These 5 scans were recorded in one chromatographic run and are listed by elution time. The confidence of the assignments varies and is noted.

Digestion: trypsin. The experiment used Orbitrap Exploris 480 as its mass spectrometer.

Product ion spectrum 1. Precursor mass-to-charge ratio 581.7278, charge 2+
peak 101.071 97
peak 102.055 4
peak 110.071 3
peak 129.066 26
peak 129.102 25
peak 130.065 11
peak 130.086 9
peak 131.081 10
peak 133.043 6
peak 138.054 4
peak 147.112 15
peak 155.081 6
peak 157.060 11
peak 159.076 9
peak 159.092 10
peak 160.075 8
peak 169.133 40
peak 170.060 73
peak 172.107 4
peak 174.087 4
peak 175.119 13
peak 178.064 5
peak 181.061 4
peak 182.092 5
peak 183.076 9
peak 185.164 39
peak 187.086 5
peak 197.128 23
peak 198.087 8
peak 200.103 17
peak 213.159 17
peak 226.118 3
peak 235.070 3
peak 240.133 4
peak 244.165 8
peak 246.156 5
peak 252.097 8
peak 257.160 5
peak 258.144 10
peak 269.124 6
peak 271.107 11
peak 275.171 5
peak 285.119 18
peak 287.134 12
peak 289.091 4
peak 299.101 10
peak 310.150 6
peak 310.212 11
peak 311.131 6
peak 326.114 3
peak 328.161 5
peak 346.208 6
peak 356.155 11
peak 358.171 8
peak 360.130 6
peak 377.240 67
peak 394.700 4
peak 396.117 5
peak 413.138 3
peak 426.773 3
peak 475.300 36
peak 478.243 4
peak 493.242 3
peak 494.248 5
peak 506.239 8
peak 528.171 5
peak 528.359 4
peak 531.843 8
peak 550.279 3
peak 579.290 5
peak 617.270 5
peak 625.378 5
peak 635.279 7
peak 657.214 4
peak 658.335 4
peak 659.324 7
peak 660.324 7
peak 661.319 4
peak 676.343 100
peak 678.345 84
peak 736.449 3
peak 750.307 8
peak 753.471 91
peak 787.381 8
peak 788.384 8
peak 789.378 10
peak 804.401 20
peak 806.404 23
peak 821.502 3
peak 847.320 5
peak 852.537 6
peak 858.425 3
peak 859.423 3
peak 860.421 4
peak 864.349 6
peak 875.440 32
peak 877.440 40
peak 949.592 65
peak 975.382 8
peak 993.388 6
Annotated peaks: no assignments
Candidate peptides: unassigned

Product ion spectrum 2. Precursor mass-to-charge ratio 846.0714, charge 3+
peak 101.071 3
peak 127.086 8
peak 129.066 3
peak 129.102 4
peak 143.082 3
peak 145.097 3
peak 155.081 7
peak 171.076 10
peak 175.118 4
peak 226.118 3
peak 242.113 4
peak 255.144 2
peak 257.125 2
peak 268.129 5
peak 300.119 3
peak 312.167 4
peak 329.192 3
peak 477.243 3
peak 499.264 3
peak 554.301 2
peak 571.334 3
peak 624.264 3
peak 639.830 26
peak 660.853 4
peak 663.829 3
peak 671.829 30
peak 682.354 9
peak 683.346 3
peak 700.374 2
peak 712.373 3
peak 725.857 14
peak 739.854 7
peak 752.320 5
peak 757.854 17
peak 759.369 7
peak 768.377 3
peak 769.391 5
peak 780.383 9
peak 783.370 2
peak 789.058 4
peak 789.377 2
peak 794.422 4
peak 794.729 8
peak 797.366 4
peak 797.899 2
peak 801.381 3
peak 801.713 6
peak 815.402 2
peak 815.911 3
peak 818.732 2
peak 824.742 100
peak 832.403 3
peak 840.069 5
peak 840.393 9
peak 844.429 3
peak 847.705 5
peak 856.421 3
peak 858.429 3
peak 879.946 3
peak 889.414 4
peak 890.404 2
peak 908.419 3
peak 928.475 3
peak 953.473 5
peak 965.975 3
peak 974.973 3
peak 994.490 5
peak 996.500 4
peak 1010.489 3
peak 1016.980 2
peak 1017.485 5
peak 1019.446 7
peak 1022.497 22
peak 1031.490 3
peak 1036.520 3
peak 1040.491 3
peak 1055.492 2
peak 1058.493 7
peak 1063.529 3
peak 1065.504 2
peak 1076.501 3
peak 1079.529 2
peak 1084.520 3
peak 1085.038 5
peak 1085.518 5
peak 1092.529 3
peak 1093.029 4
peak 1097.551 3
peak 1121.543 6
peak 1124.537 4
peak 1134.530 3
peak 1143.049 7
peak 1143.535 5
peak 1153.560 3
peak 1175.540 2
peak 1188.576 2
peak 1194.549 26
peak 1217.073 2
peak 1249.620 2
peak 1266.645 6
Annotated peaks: no assignments
Candidate peptides: not identified

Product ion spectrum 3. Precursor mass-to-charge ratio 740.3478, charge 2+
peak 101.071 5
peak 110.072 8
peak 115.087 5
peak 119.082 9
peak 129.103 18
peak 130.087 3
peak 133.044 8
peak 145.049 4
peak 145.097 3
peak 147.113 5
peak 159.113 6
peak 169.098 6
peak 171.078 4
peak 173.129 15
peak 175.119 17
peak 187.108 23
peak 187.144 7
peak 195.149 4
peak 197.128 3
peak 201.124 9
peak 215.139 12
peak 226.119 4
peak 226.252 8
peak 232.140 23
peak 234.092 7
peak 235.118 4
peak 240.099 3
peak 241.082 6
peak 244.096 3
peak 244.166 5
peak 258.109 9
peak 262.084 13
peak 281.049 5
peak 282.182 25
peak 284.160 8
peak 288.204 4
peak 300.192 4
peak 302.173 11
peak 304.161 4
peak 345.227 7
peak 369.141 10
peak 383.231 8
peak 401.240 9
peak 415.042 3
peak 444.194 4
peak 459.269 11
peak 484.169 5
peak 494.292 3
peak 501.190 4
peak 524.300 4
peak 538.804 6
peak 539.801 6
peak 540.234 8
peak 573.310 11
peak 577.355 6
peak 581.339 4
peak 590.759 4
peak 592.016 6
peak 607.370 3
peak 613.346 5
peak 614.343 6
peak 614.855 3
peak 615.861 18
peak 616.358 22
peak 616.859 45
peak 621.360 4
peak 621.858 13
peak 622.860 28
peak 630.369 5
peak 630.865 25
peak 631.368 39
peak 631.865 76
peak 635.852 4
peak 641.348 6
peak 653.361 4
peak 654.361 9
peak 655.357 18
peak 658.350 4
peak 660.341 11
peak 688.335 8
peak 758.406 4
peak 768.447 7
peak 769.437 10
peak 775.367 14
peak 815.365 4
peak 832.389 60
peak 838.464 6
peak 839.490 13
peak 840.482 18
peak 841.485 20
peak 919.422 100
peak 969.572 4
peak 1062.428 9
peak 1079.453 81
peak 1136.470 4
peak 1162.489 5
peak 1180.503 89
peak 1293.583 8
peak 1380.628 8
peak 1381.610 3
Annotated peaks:
m/z 133.044: imm C(cam)
m/z 159.113: a2
m/z 169.098: b2-H2O
m/z 173.129: int(SI-CO)
m/z 175.119: y1
m/z 187.108: b2
m/z 187.144: int(IT-CO)
m/z 197.128: int(IT-H2O)
m/z 201.124: int(SI)
m/z 215.139: int(IT)
m/z 232.140: y2
m/z 234.092: int(TC[Carbamidomethyl]-CO)
m/z 262.084: int(TC[Carbamidomethyl])
m/z 282.182: b3-H2O
m/z 284.160: int(SIT-H2O)
m/z 300.192: b3
m/z 302.173: int(SIT)
m/z 345.227: y3
m/z 383.231: b4-H2O
m/z 401.240: b4
m/z 459.269: y4
m/z 540.234: y10^2
m/z 573.310: y5
m/z 590.759: y11^2
m/z 660.341: y6
m/z 775.367: y7
m/z 815.365: y8-NH3
m/z 832.389: y8
m/z 919.422: y9
m/z 1062.428: y10-NH3
m/z 1079.453: y10
m/z 1162.489: y11-H2O
m/z 1180.503: y11
m/z 1293.583: y12
m/z 1380.628: y13
Candidate peptides: {"VSITC[Carbamidomethyl]SGS[Formyl]SNNIGR": "50%", "VSITC[Carbamidomethyl]SGSS[Formyl]NNIGR": "40%"}

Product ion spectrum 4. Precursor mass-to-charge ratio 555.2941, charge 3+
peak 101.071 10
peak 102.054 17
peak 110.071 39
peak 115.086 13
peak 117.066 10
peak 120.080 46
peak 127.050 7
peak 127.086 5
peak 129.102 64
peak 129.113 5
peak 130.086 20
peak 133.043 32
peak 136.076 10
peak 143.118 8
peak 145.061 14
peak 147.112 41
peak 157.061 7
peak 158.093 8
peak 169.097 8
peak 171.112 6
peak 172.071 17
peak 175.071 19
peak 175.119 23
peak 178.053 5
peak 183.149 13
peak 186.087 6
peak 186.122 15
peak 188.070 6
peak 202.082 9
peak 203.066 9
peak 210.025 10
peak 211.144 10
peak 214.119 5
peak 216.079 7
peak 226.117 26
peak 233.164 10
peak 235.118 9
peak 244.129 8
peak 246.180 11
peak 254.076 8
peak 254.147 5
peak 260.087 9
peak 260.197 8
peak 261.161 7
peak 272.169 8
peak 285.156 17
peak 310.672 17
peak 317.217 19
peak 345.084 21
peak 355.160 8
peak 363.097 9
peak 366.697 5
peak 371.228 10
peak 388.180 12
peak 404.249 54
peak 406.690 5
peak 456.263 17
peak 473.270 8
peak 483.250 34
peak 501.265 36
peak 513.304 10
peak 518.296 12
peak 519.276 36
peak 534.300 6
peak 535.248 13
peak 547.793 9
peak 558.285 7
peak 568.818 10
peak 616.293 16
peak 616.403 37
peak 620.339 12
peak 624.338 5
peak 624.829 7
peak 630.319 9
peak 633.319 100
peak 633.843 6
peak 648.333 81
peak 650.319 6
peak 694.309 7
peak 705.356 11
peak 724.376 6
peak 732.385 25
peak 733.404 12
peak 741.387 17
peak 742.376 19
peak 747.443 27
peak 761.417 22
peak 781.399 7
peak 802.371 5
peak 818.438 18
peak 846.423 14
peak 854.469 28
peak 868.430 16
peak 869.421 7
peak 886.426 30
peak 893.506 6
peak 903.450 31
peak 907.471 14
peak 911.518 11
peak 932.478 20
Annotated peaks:
m/z 117.066: a2
m/z 120.080: imm F
m/z 127.050: b2-H2O
m/z 129.102: y1-H2O
m/z 130.086: y1-NH3
m/z 143.118: int(IG-CO)
m/z 145.061: b2
m/z 147.112: y1
m/z 171.112: int(IG)
m/z 172.071: int(GN)
m/z 175.071: int(N[Deamidated]S-CO)
m/z 186.122: int(NV-CO)
m/z 203.066: int(N[Deamidated]S)
m/z 214.119: int(NV)
m/z 233.164: int(IF-CO)
m/z 244.129: int(DK)
m/z 260.087: b3
m/z 260.197: y2
m/z 261.161: int(IF)
m/z 285.156: int(IGN)
m/z 317.217: y3
m/z 366.697: y7^2
m/z 388.180: b4
m/z 404.249: y4
m/z 473.270: a5
m/z 483.250: b5-H2O
m/z 501.265: b5
m/z 519.276: y5
m/z 616.293: y6-NH3
m/z 620.339: a6
m/z 630.319: b6-H2O
m/z 633.319: y6
m/z 648.333: b6
m/z 732.385: y7
m/z 761.417: b7
m/z 818.438: b8
m/z 846.423: y8
m/z 886.426: y9-NH3
m/z 903.450: y9
m/z 932.478: b9
Candidate peptides: {"SGDKIFIGNVNN[Deamidated]SGLK": "80%", "SGDKIFIGNVN[Deamidated]NSGLK": "20%"}

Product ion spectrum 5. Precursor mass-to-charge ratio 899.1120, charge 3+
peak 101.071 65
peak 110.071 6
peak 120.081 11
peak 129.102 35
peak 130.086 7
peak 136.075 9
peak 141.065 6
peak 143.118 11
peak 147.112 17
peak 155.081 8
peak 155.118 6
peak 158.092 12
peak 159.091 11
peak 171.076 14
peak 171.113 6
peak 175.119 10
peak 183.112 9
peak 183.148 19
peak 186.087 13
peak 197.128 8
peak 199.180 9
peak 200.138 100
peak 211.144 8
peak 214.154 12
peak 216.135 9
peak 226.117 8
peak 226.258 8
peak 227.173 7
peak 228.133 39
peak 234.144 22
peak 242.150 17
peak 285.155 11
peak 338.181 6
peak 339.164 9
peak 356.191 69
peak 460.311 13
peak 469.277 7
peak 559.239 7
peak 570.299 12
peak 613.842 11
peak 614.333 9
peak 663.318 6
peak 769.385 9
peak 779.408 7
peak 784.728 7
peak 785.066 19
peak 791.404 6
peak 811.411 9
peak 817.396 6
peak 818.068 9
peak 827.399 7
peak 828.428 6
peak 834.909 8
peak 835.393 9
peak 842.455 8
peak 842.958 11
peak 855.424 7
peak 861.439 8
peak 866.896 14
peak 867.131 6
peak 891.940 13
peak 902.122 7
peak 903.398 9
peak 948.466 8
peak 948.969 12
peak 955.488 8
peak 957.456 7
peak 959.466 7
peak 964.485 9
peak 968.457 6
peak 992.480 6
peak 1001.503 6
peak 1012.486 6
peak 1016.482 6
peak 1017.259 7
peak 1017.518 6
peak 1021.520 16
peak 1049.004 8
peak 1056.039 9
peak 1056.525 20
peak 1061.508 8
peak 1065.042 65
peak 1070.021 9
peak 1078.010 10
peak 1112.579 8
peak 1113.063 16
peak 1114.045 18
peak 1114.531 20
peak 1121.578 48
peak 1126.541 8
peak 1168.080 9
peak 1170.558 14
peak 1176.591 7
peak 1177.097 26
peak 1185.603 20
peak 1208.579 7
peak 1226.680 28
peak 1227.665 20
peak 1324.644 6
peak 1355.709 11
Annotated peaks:
m/z 101.071: imm Q
m/z 129.102: y1-H2O
m/z 130.086: y1-NH3
m/z 147.112: y1
m/z 199.180: int(LI-CO)
m/z 200.138: a2
m/z 214.154: int(LQ-CO)
m/z 216.135: y2-H2O
m/z 227.173: int(LI)
m/z 228.133: b2
m/z 234.144: y2
m/z 242.150: int(LQ)
m/z 338.181: b3-H2O
m/z 339.164: b3-NH3
m/z 356.191: b3
m/z 460.311: y4
m/z 469.277: b4
m/z 613.842: y11-H3PO4^2
m/z 834.909: y14^2
m/z 842.455: y15-H3PO4^2
m/z 842.958: y15-H3PO4^2 iso1
m/z 948.969: y16^2
m/z 1021.520: y18-H3PO4^2
m/z 1061.508: y18-H2O^2
m/z 1065.042: y19-H3PO4^2
m/z 1114.531: b10
m/z 1121.578: y20-H3PO4^2
m/z 1170.558: y20^2
m/z 1185.603: y21-H3PO4^2
m/z 1324.644: y11
m/z 1355.709: y12-H3PO4
Candidate peptides: {"NLQISNEDLSKEPSIS[Phospho]REDLISK": "50%", "NLQISNEDLSKEPS[Phospho]ISREDLISK": "45%"}